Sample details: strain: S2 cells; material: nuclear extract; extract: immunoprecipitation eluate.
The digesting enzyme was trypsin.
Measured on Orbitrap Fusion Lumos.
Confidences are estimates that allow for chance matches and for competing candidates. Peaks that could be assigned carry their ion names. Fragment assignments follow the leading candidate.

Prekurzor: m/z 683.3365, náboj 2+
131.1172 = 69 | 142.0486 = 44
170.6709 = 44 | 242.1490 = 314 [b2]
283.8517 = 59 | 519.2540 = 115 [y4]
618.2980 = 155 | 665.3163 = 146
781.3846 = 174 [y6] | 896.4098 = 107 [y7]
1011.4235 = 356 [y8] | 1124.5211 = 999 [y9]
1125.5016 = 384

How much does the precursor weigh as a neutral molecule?
A neutral mass of 1364.658 Da follows from (m/z − 1.00728) × 2.

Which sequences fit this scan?
1. LQLDDYVSQER, 99%

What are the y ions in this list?
y4, y6, y7, y8 and y9.